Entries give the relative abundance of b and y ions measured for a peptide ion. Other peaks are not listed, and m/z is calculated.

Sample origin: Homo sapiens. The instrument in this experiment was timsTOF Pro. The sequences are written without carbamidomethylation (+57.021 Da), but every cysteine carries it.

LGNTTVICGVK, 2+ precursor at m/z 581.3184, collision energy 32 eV
[303.203,42] <y3>; [386.203,64] <b4>; [463.233,47] <y4>; [487.251,81] <b5>; [576.317,100] <y5>
[586.320,38] <b6>; [675.386,59] <y6>; [699.404,16] <b7>; [776.433,33] <y7>; [859.434,6] <b8>
[877.481,75] <y8>; [991.524,17] <y9>; [1048.546,67] <y10>

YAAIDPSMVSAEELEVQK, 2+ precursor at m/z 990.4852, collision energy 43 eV
[306.145,35] <b3>; [534.256,100] <b5>; [631.309,50] <b6>; [874.452,78] <y7>; [945.489,71] <y8>
[948.450,63] <b9>; [1032.521,91] <y9>; [1131.589,68] <y10>; [1349.662,32] <y12>; [1364.604,25] <b13>
[1446.714,62] <y13>

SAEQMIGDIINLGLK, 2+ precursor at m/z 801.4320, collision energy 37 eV
[288.119,52] <b3>; [430.302,8] <y4>; [544.345,86] <y5>; [547.218,86] <b5>; [657.429,86] <y6>
[660.302,62] <b6>; [717.324,75] <b7>; [832.351,69] <b8>; [885.540,47] <y8>; [942.562,100] <y9>
[945.435,41] <b9>; [1055.646,52] <y10>; [1058.519,90] <b10>; [1172.562,93] <b11>; [1186.686,30] <y11>

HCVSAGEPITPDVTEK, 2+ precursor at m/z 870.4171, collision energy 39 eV
[377.203,16] <y3>; [397.165,50] <b3>; [476.271,31] <y4>; [484.197,36] <b4>; [555.234,47] <b5>
[688.351,38] <y6>; [741.298,84] <b7>; [789.399,34] <y7>; [902.483,33] <y8>; [951.435,30] <b9>
[999.536,66] <y9>; [1052.483,100] <b10>; [1185.600,38] <y11>; [1256.637,32] <y12>; [1343.669,50] <y13>
[1442.737,30] <y14>

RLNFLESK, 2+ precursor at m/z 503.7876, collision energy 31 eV
[234.145,70] <y2>; [363.187,72] <y3>; [384.235,91] <b3>; [531.304,90] <b4>; [644.388,82] <b5>
[737.383,57] <y6>; [773.430,71] <b6>; [850.467,100] <y7>; [860.462,29] <b7>